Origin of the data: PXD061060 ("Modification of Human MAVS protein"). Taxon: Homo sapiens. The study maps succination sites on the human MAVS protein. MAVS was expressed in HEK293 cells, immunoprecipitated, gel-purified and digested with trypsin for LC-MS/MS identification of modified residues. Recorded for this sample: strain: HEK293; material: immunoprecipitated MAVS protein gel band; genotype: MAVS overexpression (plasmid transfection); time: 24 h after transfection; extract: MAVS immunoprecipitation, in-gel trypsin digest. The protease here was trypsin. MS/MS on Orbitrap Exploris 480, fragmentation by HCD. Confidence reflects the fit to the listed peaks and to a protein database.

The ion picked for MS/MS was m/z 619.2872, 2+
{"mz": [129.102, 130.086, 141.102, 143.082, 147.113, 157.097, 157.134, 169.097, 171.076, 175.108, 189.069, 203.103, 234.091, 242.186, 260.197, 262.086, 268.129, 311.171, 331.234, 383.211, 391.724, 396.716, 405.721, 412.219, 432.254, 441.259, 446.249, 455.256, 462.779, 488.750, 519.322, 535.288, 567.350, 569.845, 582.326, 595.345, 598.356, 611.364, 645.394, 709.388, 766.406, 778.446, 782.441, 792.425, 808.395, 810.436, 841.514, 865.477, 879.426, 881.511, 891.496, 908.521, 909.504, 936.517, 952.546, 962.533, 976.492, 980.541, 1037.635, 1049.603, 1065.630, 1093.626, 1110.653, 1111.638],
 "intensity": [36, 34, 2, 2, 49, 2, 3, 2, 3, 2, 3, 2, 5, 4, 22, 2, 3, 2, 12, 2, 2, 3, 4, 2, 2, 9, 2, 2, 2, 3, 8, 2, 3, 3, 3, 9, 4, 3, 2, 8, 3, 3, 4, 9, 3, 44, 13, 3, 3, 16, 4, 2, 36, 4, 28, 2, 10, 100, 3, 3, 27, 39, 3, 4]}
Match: C(+57.02)TPAC(+57.02)ISFGPK
Estimated probability: 95%
PTMs: carbamidomethylation on C1 and carbamidomethylation on C5
Monoisotopic mass: 1236.5631 Da
Matched intensity: 23%
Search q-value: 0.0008
From protein: Heat shock 70 kDa protein 4 (HSPA4, P34932)
Protein's organism: Homo sapiens
Precursor neutral mass: 1236.560 Da
Order not shown by the fragments: C1-T2, P3-A4, C5-I6, S7-P10
Ion assignments: 129.102 [y1-H2O], 130.086 [y1-NH3], 147.113 [y1], 234.091 [a2], 262.086 [b2], 488.750 [y9^2+], 535.288 [y5], 808.395 [y7], 976.492 [y9]